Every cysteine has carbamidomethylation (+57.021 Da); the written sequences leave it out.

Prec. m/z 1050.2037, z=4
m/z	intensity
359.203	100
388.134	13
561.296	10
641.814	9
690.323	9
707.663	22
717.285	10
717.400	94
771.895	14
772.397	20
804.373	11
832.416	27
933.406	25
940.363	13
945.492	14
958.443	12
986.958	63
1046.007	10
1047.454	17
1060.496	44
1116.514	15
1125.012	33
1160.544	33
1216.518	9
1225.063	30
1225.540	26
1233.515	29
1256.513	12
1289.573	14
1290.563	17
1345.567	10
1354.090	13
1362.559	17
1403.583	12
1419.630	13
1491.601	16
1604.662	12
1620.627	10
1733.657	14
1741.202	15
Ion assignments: 359.203 is y_6^2, 388.134 is int(EEE), 641.814 is y_11^2, 690.323 is b_6, 717.400 is y_6, 771.895 is y_13^2, 772.397 is y_13^2 M+1, 804.373 is b_7, 832.416 is y_7, 933.406 is b_8, 958.443 is y_16^2, 986.958 is y_17^2, 1047.454 is b_9, 1060.496 is y_18^2, 1116.514 is y_19-NH3^2, 1125.012 is y_19^2, 1160.544 is y_20^2, 1225.063 is y_21^2, 1233.515 is b_11, 1289.573 is y_22^2, 1345.567 is y_23-NH3^2, 1354.090 is y_23^2, 1362.559 is b_12, 1491.601 is b_13, 1620.627 is b_14, 1741.202 is b_30^2
Matches:
#1 SSVMRENENGEEEEEEAEFGEEDLFHQQGDPRTTSR 0.99
Mods: none | Molecular formula: C170H257N51O72S | Theoretical neutral mass: 4196.7737 Da | Precursor error: +2.8 ppm | Intensity explained: 78% | Backbone bonds with an ion: 18 of 35 | Organism: Homo sapiens | Order not shown by the fragments: S1-E6, G10-E11, E21-D23, L24-F25, H26-G29, P31-R36

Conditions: Species listed for the study: Homo sapiens and Mus musculus. Proteolytic enzyme: trypsin. The experiment used Q Exactive as its mass spectrometer.